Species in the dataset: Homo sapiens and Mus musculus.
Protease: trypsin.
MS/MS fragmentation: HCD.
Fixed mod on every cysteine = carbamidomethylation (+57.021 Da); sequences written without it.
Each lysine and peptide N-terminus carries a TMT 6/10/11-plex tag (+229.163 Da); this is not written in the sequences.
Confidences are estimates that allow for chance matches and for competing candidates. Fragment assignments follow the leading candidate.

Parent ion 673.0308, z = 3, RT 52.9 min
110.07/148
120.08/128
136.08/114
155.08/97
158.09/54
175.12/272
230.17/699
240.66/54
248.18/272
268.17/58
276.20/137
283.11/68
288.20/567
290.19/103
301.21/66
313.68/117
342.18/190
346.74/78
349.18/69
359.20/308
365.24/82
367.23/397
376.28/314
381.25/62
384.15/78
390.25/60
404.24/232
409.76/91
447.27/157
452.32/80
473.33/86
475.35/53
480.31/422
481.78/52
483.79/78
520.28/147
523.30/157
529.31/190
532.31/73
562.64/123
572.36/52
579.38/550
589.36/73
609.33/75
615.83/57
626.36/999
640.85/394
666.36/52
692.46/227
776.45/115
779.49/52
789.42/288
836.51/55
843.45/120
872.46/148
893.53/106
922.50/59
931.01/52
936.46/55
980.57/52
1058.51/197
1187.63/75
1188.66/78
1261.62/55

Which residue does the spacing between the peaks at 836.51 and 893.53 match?
The gap is 57.02, which matches glycine (G), residue mass 57.02.

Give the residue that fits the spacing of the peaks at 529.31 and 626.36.
The spacing comes out at 97.05. That corresponds to proline (P), residue mass 97.05.

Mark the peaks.
y1+ +R (175.12), y3+ +PS (359.20), y5+ +GL (529.31), y6+ +P (626.36), y6++ (313.68), y7+ +Y (789.42), y8+ +M(ox) (936.46), b1+ +H (367.23), b2+ +I (480.31), b2++ (240.66), b3+ +V (579.38), b3++ (290.19), b4+ +L (692.46), b4++ (346.74), b5+ +S (779.49), b5++ (390.25), b6+ +G (836.51), b7+ +G (893.53), b7++ (447.27), b8+ +S (980.57), y1-NH3+ (158.09), y3-NH3+ (342.18), y6-NH3+ (609.33), y8-CH4SO+ (872.46), y13-CH4SO+ (1261.62), b5-H2O++ (381.25), b6-H2O++ (409.76), b8-H2O++ (481.78), b9-H2O++ (532.31), a2+ (452.32), internal PG (155.08), internal PGL (268.17), imm H (110.07), imm Y (136.08), cleaved tag (230.17)

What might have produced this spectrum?
HIVLSGGSTM(ox)YPGLPSR
Probability correct: 99%
Other contenders: none found

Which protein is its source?
Actin-related protein 2 (ACTR2, P61160, Homo sapiens), residues 300 to 316.

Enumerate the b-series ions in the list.
b1, b2, b3, b4, b5, b6, b7 and b8.